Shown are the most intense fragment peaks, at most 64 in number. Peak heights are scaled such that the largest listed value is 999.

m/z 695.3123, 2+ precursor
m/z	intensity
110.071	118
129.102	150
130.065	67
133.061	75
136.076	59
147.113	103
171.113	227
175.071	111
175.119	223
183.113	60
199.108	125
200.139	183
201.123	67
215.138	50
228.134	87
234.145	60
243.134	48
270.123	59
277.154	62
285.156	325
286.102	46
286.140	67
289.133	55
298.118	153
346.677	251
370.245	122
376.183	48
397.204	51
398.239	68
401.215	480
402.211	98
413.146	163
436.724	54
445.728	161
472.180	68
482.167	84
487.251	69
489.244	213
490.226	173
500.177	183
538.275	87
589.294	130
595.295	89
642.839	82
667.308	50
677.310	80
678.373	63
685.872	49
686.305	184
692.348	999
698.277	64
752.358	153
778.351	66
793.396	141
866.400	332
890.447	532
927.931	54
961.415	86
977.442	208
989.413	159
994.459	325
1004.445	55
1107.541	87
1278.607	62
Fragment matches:
m/z 175.119: y1+
m/z 401.215: y3+
m/z 538.275: y4+
m/z 595.295: y5+
m/z 692.348: y6+
m/z 346.677: y6++
m/z 793.396: y7+
m/z 397.204: y7++
m/z 890.447: y8+
m/z 445.728: y8++
m/z 489.244: y9++
m/z 298.118: b2+
m/z 413.146: b3+
m/z 500.177: b4+
m/z 698.277: b6+
m/z 989.413: b9+
m/z 436.724: y8-H2O++
m/z 482.167: b4-H2O+
m/z 270.123: a2+
m/z 472.180: a4+
m/z 961.415: a9+
m/z 686.305: precursor-H2O++
m/z 171.113: internal PT-CO
m/z 199.108: internal PT
m/z 286.140: internal SPT
m/z 110.071: imm H
Peptide call: [-17.0265]-QWDSPTPGHPER [firm]
Chemical formula: C61H84N18O20 | Calculated mass: 1388.6109 Da | Explained intensity: 56% | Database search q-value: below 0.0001 | Order not fixed by the main ion series: Q1-W2, P10-E11

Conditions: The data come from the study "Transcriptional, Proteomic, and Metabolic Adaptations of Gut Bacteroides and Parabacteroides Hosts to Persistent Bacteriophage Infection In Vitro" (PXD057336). Cleavage enzyme: trypsin. The spectra come from Orbitrap Exploris 480, and fragmentation was by HCD.